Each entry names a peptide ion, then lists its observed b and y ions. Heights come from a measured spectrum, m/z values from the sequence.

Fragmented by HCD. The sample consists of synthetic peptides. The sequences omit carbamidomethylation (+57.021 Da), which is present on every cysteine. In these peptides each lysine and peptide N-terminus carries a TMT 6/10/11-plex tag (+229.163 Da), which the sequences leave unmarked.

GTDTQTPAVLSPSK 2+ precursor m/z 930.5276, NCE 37
287.1917	10 (b1+)
376.2757	31 (y1+)
388.2393	10 (b2+)
463.3078	7 (y2+)
503.2663	87 (b3+)
560.3605	100 (y3+)
604.3140	21 (b4+)
647.3926	61 (y4+)
732.3726	49 (b5+)
760.4766	29 (y5+)
833.4202	45 (b6+)
859.5450	9 (y6+)
1001.5101	24 (b8+)
1027.6349	33 (y8+)
1100.5785	20 (b9+)
1128.6826	6 (y9+)
1213.6626	11 (b10+)
1300.6946	6 (b11+)
1357.7888	3 (y11+)

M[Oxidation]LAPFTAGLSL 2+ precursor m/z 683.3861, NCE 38
132.1019	7 (y1+)
219.1339	27 (y2+)
377.2056	8 (b1+)
490.2897	16 (b2+)
561.3243	100 (y6+)
658.3796	2 (b4+)
805.4454	21 (y8+)
906.4957	8 (b6+)
977.5328	4 (b7+)
1034.5542	19 (b8+)

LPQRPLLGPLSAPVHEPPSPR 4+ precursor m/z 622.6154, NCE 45
175.1190	15 (y1+)
228.6319	1 (y4++)
272.1717	10 (y2+)
277.1583	4 (y5++)
343.2543	36 (b1+)
359.2037	6 (y3+)
362.7370	2 (b4++)
410.2090	1 (y7++)
456.2565	19 (y4+)
467.8054	6 (b6++)
524.3475	4 (b7++)
552.8582	48 (b8++)
553.3093	100 (y5+)
568.3656	3 (b3+)
601.3846	12 (b9++)
657.9266	22 (b10++)
682.3519	8 (y6+)
701.4426	50 (b11++)
724.4667	3 (b4+)
736.9612	24 (b12++)
785.4875	6 (b13++)
819.4108	9 (y7+)
821.5195	2 (b5+)
835.0217	3 (b14++)
918.4792	2 (y8+)
934.6036	1 (b6+)
1015.5320	5 (y9+)
1047.6876	1 (b7+)
1104.7091	7 (b8+)
1173.6011	1 (y11+)
1314.8459	1 (b10+)
1401.8779	1 (b11+)
1472.9150	3 (b12+)

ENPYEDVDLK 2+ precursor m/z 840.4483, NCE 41
359.2128	100 (b1+)
376.2757	55 (y1+)
473.2557	87 (b2+)
489.3598	95 (y2+)
570.3085	20 (b3+)
604.3867	23 (y3+)
661.3455	1 (y9++)
703.4551	22 (y4+)
733.3718	13 (b4+)
818.4821	12 (y5+)
862.4144	12 (b5+)
947.5247	8 (y6+)
977.4413	36 (b6+)
1076.5098	3 (b7+)
1110.5880	4 (y7+)
1191.5367	16 (b8+)
1207.6407	8 (y8+)
1304.6207	2 (b9+)
1321.6837	2 (y9+)

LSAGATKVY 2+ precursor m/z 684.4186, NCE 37
343.2543	71 (b1+)
430.2863	53 (b2+)
501.3234	38 (b3+)
544.3474	82 (b7++)
558.3448	36 (b4+)
593.8817	49 (b8++)
629.3820	45 (b5+)
638.4075	29 (y3+)
730.4297	35 (b6+)
739.4551	34 (y4+)
810.4922	18 (y5+)
867.5137	53 (y6+)
938.5508	37 (y7+)
1025.5829	100 (y8+)

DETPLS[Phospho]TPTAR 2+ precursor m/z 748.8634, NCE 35
175.1190	65 (y1+)
246.1561	11 (y2+)
345.1971	65 (b1+)
444.2565	37 (y4+)
474.2397	82 (b2+)
545.3042	28 (y5+)
575.2874	100 (b3+)
672.3402	4 (b4+)
785.4243	23 (b5+)

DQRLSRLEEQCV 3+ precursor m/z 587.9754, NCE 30
118.0863	3 (y1+)
278.1169	10 (y2+)
315.1821	6 (b3++)
345.1971	100 (b1+)
493.2906	2 (b6++)
614.3540	2 (b8++)
678.8753	5 (b9++)
709.3644	49 (y11++)
742.9046	3 (b10++)
1133.5619	1 (y9+)